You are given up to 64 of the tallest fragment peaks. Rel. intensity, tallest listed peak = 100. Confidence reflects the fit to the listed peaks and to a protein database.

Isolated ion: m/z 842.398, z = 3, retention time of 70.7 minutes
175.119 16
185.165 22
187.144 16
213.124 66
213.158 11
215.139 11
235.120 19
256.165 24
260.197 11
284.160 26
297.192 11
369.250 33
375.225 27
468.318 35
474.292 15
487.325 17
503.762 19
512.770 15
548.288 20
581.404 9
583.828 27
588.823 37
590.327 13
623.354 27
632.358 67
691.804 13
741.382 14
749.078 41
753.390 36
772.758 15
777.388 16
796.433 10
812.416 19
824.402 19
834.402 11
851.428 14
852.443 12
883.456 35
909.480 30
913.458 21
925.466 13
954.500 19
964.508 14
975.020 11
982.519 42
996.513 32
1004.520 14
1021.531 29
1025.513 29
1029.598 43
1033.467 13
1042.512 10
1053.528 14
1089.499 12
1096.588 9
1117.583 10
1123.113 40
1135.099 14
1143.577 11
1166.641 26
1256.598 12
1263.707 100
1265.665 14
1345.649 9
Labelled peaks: 175.119 -> y1, 590.327 -> y5, 691.804 -> b12 2+, 753.390 -> y6, 909.480 -> y8, 996.513 -> y9, 1033.467 -> b9, 1143.577 -> y10, 1345.649 -> y12
Matches: {"APTSQRNDYFSDFSGVYSQISR": 0.90}
Mods: none; Molecular formula: C110H161N31O38; Calculated monoisotopic mass: 2524.1619 Da; Share of listed intensity explained: 12%; Backbone bonds with an ion: 8 of 21; Observed mass: 2524.172 Da; Order not fixed by the main ion series: A1-Y9, S11-D12, G15-V16, S18-S21

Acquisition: Protease for the digest: trypsin. The instrument was Q Exactive HF-X, and the fragmentation method was HCD.